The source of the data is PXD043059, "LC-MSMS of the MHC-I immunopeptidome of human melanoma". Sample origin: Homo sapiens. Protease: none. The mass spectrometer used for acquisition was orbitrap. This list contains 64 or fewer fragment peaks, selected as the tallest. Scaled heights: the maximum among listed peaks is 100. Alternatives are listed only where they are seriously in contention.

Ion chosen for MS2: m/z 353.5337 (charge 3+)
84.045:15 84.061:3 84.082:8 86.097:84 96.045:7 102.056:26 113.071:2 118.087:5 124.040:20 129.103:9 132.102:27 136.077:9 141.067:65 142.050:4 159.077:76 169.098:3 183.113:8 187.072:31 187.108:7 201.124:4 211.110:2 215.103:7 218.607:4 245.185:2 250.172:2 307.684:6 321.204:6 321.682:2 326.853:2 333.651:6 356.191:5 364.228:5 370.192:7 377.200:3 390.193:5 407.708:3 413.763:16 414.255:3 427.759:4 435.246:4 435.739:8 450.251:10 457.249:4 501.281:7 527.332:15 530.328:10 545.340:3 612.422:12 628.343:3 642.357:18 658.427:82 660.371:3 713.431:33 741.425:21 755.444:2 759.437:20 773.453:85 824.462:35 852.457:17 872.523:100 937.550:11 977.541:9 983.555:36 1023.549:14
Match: GEVDKRELI (99%)
Modifications: none
Formula: C45H79N13O16
Calculated monoisotopic mass: 1057.5768 Da
Mass error: +2.4 ppm
Matched intensity: 59%
Cleavages seen: 7 of 8
Order not fixed by the main ion series: R6-E7
Assigned peaks: 872.523 y_7; 773.453 y_6; 86.097 imm L/I; 658.427 y_5; 159.077 a_2; 983.555 y_8-18; 187.072 b_2; 132.102 y_1; 102.056 imm E; 527.332 int KREL; 84.045 imm E-18; 530.328 y_4; 84.082 imm K-17; 501.281 y_8^2+; 187.108 int VD-28; 215.103 int VD; 321.204 y_5-17^2+; 427.759 y_7-18^2+; 407.708 b_7^2+; 755.444 y_6-18; 245.185 y_2